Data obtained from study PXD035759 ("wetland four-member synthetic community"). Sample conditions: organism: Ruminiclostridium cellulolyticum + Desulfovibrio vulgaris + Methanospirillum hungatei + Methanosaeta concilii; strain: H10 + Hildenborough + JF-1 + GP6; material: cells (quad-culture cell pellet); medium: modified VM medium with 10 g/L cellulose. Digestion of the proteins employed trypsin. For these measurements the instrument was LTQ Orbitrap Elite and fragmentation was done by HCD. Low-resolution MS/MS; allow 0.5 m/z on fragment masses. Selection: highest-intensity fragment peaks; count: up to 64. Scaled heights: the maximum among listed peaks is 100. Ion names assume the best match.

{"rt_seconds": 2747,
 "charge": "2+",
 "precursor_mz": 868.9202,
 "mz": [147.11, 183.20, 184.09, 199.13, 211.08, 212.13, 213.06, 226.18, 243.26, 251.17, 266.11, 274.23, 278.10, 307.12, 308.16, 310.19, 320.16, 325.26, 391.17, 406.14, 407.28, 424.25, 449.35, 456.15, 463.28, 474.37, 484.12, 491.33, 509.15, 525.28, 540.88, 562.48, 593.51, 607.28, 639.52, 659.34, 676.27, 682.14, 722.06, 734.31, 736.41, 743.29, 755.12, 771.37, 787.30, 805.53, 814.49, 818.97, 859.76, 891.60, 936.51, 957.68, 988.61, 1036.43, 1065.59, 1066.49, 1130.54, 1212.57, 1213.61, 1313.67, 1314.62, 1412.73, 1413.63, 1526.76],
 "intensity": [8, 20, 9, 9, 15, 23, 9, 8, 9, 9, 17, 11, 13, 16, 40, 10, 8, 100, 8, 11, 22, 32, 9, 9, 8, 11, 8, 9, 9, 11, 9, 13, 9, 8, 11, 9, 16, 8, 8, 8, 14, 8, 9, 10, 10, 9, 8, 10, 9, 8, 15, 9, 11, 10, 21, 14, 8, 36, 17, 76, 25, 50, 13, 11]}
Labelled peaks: y1 147.11, b2 212.13, y2 278.10, b3-NH3 308.16, b3 325.26, y3 391.17, b4-NH3 407.28, b4 424.25, b5 525.28, y5 562.48, y6-NH3 659.34, y6 676.27, y7 805.53, y8 936.51, y9 1065.59, y9 isotope 1066.49, y10 1212.57, y10 isotope 1213.61, y11 1313.67, y11 isotope 1314.62, y12 1412.73, y12 isotope 1413.63
Candidates, best first:
1. NPIVTFEMENGNIMK: 99%
PTMs: none | Elemental formula: C75H121N19O24S2 | Monoisotopic mass: 1735.8273 Da | Matched intensity: 58% | Protein match: Peptidyl-prolyl cis-trans isomerase (Ccel_1402, B8I1F8) | Residues: 4-18 | Residues whose order the peaks leave open: N1-P2, G11-N12